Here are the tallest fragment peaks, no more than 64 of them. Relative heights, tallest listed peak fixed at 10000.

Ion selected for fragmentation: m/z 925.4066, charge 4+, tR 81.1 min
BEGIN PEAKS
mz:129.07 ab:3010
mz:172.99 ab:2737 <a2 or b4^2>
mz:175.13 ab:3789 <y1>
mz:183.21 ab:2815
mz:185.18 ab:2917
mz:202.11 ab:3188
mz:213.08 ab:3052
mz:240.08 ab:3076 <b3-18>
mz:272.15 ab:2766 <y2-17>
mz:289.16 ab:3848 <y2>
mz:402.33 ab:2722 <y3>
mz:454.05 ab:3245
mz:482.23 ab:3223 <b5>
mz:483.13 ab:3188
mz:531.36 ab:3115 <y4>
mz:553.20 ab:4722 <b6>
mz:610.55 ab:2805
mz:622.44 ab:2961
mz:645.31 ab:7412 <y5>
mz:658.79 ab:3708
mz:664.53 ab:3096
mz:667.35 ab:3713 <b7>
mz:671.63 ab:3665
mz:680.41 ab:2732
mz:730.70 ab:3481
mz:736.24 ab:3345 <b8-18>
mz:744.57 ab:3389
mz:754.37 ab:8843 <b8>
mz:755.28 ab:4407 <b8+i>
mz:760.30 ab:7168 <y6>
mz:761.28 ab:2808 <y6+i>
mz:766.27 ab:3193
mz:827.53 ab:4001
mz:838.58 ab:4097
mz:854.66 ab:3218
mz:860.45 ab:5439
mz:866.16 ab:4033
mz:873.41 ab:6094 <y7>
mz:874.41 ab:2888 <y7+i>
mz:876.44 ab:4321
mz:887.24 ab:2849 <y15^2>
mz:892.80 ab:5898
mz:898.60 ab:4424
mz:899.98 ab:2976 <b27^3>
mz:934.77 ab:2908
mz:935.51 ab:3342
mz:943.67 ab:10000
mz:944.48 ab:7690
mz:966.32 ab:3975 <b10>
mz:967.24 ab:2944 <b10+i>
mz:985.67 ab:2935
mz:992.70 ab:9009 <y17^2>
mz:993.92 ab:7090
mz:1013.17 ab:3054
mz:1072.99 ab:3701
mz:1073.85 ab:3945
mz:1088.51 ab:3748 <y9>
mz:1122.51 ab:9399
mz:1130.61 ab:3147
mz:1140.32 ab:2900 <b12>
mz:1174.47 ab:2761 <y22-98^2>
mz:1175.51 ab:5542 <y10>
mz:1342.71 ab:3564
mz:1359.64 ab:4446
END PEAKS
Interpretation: AEGSHANSPDSSNSN[Deamidated]GTTPIS[Phospho]TKDSSSQLDNELNR (moderate); AEGSHANSPDSSNSNGTTPISTKDS[Phospho]SSQLDNELNR selected as M+1 (very low)
Precursor neutral mass: 3697.597 Da

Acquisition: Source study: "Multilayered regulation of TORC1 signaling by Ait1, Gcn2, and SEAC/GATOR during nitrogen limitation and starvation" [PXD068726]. Sample origin: Saccharomyces cerevisiae. Peptides were generated by digestion with trypsin. Spectra were acquired on Orbitrap Fusion Lumos. Fragments were measured at unit resolution, so match them within 0.5 m/z.